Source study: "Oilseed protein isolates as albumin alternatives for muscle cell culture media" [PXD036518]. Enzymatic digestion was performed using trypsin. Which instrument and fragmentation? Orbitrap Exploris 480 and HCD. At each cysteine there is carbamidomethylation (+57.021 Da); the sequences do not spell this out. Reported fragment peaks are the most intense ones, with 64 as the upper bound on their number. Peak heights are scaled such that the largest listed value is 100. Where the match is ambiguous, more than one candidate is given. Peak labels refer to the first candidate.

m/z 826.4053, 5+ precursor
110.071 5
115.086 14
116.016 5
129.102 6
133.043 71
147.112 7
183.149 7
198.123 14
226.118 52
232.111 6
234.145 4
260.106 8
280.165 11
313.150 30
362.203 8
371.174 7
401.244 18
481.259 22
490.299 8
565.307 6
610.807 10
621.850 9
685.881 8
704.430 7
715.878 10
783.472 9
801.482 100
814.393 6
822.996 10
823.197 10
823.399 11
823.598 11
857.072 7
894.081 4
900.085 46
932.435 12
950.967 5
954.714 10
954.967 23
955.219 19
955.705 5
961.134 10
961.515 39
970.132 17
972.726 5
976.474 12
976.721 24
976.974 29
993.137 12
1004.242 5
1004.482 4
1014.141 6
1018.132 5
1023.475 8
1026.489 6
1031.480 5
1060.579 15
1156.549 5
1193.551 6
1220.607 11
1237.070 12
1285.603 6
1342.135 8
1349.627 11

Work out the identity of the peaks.
147.11 is y1+ +K; 234.15 is y2+ +S; 362.20 is y4+ +GA; 490.30 is y5+ +K; 704.43 is y7+ +TL; 801.48 is y8+ +P; 401.24 is y8++; 961.52 is y9+ +C; 481.26 is y9++; 1060.58 is y10+ +V; 1220.61 is y11+ +C; 610.81 is y11++; 715.88 is y13++ +PL; 226.12 is b2+ +PQ; 313.15 is b3+ +S; 565.31 is b10++; 621.85 is b11++ +L; 685.88 is b12++ +Q; 1031.48 is b17++; 1156.55 is b19++ +LH; 857.07 is b21+++ +QE; 1349.63 is b22++ +E; 900.09 is b22+++; 932.44 is b23+++ +P; 970.13 is b24+++ +L; 1023.48 is b25+++ +C; 129.10 is y1-H2O+; 783.47 is y8-H2O+; 198.12 is a2+; 823.00 is precursor-NH3^5; 232.11 is int CV-CO; 260.11 is int CV; 371.17 is int PLC; 110.07 is imm H; 133.04 is imm C(cam); 823.20 is precursor-NH3^5 iso1; 823.40 is precursor-NH3^5 iso2; 823.60 is precursor-NH3^5 iso3

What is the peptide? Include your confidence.
PQSPQQRPPLLQQCCNELHQEEPLCVCPTLKGASK
Match probability: 99%

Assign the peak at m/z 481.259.
m/z 481.259: y9++, the last 9 residues (CPTLKGASK), charge 2+.

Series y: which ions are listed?
y1, y2, y4, y5, y7, y8, y9, y10, y11 and y13.